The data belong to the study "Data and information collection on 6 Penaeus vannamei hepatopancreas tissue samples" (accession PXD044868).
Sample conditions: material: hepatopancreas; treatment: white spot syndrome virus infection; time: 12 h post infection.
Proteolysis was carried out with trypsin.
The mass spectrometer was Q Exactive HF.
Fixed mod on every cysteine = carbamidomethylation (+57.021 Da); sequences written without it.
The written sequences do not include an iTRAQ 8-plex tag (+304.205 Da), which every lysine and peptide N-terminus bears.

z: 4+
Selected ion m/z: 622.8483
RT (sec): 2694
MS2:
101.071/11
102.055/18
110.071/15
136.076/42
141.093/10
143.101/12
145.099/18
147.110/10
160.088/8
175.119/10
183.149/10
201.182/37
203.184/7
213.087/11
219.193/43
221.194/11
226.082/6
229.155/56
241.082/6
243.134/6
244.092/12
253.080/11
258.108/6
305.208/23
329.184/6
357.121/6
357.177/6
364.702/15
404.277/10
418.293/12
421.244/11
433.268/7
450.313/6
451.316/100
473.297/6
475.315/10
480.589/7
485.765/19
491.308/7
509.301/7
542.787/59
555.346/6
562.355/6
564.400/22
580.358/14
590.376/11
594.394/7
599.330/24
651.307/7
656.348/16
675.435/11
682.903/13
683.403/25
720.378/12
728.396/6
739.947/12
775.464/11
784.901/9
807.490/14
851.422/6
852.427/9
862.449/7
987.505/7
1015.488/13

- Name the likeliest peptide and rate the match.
  QSHALENLNQEIDQLK
Est. probability: 0.99
Close rivals: none in contention

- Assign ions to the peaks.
    451.316 y1
  564.400 y2
  807.490 y4
  433.268 b1
  329.184 b3^2
  728.396 b4
  364.702 b4^2
  421.244 b5^2
  485.765 b6^2
  542.787 b7^2
  599.330 b8^2
  656.348 b9^2
  720.378 b10^2
  784.901 b11^2
  675.435 y3-NH3
  357.177 int. LEN
  101.071 imm(Q)
  102.055 imm(E)
  110.071 imm(H)

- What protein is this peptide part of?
  Putative myosin heavy chain, non-muscle-like (C7M84_023302, A0A3R7MQU7), residues 730 to 745.